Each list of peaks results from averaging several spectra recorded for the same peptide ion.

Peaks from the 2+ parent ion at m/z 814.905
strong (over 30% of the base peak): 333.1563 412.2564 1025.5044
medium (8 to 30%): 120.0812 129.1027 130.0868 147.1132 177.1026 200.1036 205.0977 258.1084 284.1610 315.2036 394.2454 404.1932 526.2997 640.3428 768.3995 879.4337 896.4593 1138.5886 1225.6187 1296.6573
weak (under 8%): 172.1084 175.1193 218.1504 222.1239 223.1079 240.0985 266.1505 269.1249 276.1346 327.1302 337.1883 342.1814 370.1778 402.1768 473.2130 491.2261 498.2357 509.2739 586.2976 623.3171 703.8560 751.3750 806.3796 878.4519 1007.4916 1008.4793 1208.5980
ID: GFQASIEQQNNPPAK [near certain, 99%]
Modified residues: none | Elemental formula: C70H109N21O24
Marked peaks: Imm-F 120.08; y1-H2O 129.10; y1-NH3 130.09; y1 147.11; int(QA-CO) 172.11; a2 177.10; int(QA) 200.10; b2 205.10; y2 218.15; int(EQ-H2O) 240.10; int(EQ) 258.11; int(PPA) 266.15; int(FQ) 276.13; y3 315.20; b3 333.16; y4-H2O 394.25; b4 404.19; y4 412.26; b5-H2O 473.21; b5 491.23; y5-NH3 509.27; y5 526.30; b6-H2O 586.30; y6-NH3 623.32; y6 640.34; y13-H2O^2+ 703.86; y7-NH3 751.38; y7 768.40; y8-NH3 879.43; y8 896.46; y9-H2O 1007.49; y9-NH3 1008.48; y9 1025.50; y10 1138.59; y11-NH3 1208.60; y11 1225.62; y12 1296.66

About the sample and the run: Organism: Escherichia coli. Fragmentation mode: HCD.